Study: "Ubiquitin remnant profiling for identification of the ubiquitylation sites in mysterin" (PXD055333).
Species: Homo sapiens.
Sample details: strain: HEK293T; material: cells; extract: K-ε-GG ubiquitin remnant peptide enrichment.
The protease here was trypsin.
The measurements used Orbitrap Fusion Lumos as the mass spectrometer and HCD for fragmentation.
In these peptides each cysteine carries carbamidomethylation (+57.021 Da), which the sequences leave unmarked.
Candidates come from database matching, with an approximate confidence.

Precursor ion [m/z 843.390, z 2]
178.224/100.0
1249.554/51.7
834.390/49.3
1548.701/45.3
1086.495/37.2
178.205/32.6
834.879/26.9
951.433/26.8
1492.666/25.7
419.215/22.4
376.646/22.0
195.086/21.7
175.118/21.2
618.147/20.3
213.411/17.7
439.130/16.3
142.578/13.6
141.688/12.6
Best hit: HGK[GG]YMACCLLYR
Est. probability: 0.90
Alternatives: none in contention
Share of listed intensity explained: 49%
Cleavages seen: 5 of 11
Observed mass: 1684.765 Da
Residues the ladder does not order: M5-Y11
Ions assigned: 1249.554: y9, 834.390: parent-H2O^2+, 1548.701: y11, 1086.495: y8, 834.879: parent-NH3^2+, 419.215: b3-H2O, 195.086: b2, 175.118: y1